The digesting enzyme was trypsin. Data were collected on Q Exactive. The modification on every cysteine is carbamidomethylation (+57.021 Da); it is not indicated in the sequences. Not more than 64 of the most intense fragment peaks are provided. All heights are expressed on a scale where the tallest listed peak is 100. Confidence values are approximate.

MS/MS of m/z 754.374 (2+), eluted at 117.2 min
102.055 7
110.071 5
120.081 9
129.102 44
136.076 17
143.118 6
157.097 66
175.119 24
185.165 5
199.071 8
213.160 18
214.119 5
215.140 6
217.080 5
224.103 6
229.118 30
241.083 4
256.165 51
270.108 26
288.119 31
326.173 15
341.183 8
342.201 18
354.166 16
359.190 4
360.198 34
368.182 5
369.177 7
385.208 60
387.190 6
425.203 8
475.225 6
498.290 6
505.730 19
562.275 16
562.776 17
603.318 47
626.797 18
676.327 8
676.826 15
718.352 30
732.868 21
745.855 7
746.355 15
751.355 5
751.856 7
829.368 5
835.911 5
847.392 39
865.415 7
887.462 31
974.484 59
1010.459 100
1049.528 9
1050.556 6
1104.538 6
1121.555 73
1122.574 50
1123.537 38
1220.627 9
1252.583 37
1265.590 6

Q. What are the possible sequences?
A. ESAVFSGNLGELER [confident, 99%]

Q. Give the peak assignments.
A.
m/z 102.055: a1
m/z 120.081: immonium F
m/z 175.119: y1
m/z 199.071: b2-H2O
m/z 217.080: b2
m/z 270.108: b3-H2O
m/z 288.119: b3
m/z 359.190: a4
m/z 369.177: b4-H2O
m/z 387.190: b4
m/z 603.318: y5
m/z 745.855: p-NH3(2+)
m/z 887.462: y8
m/z 974.484: y9
m/z 1104.538: y10-NH3
m/z 1121.555: y10
m/z 1220.627: y11

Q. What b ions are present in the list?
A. b2, b3 and b4.

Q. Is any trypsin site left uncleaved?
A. None present.

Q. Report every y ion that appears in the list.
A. y1, y5, y8, y9, y10 and y11.